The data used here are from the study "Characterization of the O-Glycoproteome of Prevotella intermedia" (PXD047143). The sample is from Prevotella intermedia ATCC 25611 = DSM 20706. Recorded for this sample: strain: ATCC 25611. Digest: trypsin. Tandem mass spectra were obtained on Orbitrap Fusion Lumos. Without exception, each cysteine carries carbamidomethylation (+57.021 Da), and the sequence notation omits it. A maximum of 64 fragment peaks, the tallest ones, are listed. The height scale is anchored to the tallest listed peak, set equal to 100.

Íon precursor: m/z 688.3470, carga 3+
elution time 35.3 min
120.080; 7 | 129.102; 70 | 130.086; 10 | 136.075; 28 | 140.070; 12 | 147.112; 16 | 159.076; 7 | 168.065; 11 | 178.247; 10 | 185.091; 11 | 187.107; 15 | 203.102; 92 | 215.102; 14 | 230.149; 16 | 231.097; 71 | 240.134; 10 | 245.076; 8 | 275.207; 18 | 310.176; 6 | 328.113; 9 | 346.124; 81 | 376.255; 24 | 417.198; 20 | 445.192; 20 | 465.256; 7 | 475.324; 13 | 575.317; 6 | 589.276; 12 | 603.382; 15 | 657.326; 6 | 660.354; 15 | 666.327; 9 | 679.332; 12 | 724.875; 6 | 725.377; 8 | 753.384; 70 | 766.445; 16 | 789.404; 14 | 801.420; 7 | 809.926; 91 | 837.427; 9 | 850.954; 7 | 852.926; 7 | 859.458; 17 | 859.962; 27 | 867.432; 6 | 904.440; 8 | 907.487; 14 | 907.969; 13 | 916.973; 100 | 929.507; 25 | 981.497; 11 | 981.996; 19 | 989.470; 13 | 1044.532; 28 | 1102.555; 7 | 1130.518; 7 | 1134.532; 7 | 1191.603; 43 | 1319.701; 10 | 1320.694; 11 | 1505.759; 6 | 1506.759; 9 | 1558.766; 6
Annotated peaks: 147.112 y1, 275.207 y2, 376.255 y3, 475.324 y4, 603.382 y5, 766.445 y6, 929.507 y7, 465.256 y7++, 1044.532 y8, 1191.603 y9, 1319.701 y10, 660.354 y10++, 724.875 y11++, 1505.759 y12, 753.384 y12++, 809.926 y13++, 859.458 y14++, 916.973 y15++, 981.497 y16++, 231.097 b2, 346.124 b3, 445.192 b4, 1134.532 b10, 129.102 y1-H2O, 130.086 y1-NH3, 801.420 y13-NH3++, 850.954 y14-NH3++, 907.969 y15-H2O++, 328.113 b3-H2O, 203.102 a2, 417.198 a4, 187.107 int DV-CO, 215.102 int DV, 230.149 int TK, 245.076 int ED, 120.080 immonium F, 136.075 immonium Y, 725.377 y11++ iso1, 859.962 y14++ iso1, 981.996 y16++ iso1, 1320.694 y10 iso1, 1506.759 y12 iso1
Best match: TEDVLGEKFDYYQVTKK
How sure: 99%
Mods: none
Error: -3.3 ppm
Matched intensity: 84%
Bond coverage: 16 of 16
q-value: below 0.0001
Measured neutral mass: 2062.019 Da
Order not shown by the fragments: none